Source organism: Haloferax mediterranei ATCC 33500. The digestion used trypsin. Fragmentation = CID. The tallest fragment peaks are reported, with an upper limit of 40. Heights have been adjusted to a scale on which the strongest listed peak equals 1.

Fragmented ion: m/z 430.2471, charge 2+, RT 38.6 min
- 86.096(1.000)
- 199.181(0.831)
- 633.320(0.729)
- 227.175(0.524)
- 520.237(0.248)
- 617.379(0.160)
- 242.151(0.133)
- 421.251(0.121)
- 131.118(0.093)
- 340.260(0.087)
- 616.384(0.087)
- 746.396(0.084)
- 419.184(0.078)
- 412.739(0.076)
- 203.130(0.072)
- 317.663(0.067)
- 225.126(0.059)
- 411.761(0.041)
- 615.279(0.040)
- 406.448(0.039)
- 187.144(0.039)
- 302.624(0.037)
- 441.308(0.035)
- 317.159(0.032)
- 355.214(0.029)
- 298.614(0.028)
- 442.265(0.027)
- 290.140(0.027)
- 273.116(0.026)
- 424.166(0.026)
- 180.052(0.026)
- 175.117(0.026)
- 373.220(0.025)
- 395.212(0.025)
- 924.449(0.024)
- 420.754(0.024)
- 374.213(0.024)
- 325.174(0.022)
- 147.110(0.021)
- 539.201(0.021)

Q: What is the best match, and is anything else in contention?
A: LLLTEDR (99%)

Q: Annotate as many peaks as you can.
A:
175.12  y1
290.14  y2
419.18  y3
520.24  y4
633.32  y5
317.16  y5++
746.40  y6
227.18  b2
340.26  b3
441.31  b4
273.12  y2-NH3
199.18  a2
421.25  prec-H2O++
86.10  immonium L/I

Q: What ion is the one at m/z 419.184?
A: m/z 419.184 corresponds to y3, i.e. the last 3 residues (EDR), charge 1+.

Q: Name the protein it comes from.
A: Protein-export membrane protein SecD (secD, I3R6A1), residues 517 to 523.